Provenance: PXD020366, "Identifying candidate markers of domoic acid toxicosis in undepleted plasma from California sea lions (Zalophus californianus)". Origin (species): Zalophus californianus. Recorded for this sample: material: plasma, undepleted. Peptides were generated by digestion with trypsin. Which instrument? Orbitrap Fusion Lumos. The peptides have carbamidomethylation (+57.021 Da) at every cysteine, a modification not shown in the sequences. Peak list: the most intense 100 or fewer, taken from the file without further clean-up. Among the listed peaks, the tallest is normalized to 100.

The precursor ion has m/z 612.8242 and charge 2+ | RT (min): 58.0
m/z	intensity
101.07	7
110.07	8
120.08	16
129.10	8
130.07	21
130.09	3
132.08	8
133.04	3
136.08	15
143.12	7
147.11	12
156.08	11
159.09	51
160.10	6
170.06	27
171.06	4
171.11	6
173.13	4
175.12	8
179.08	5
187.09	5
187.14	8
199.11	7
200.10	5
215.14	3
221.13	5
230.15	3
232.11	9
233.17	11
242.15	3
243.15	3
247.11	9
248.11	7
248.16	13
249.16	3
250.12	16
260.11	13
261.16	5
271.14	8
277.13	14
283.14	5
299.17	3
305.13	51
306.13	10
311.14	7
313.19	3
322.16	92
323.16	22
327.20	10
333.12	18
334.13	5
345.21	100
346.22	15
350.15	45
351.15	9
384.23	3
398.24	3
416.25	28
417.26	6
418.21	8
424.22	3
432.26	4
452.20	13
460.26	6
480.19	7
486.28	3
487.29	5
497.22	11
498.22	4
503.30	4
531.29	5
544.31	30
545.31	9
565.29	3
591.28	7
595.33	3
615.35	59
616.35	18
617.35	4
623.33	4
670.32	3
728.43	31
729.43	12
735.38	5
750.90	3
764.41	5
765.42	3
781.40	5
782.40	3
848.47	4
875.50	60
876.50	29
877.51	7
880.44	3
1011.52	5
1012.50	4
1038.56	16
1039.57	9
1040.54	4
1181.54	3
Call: WYFIAGAAPTK
Probability correct: 0.99
Other possibilities: -
Elemental formula: C61H85N13O14; Theoretical neutral mass: 1223.6339 Da; Precursor error: -0.0 ppm; Intensity explained: 67%; Backbone bonds with an ion: 10 of 10; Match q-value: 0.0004; Protein's organism: Zalophus californianus
Peaks accounted for: 120.08 is immonium F, 129.10 is y1-H2O, 130.09 is y1-NH3, 136.08 is immonium Y, 147.11 is y1, 159.09 is immonium W, 160.10 is immonium W 13C, 171.11 is internal PT-CO, 199.11 is internal PT, 200.10 is internal AGA, 230.15 is y2-H2O, 233.17 is internal FI-CO, 242.15 is internal IAG, 248.16 is y2, 249.16 is y2 13C, 261.16 is internal FI, 271.14 is internal AGAA, 283.14 is internal YF-CO, 299.17 is y7-H2O++, 311.14 is internal YF, 313.19 is internal IAGA, 322.16 is a2, 323.16 is a2 13C, 327.20 is y3-H2O, 345.21 is y3, 346.22 is y3 13C, 350.15 is b2, 351.15 is b2 13C, 398.24 is y4-H2O, 416.25 is y4, 417.26 is y4 13C, 487.29 is y5, 497.22 is b3, 498.22 is b3 13C, 544.31 is y6, 545.31 is y6 13C, 615.35 is y7, 616.35 is y7 13C, 617.35 is y7 13C2, 728.43 is y8, 729.43 is y8 13C, 875.50 is y9, 876.50 is y9 13C, 877.51 is y9 13C2, 880.44 is b8, 1038.56 is y10, 1039.57 is y10 13C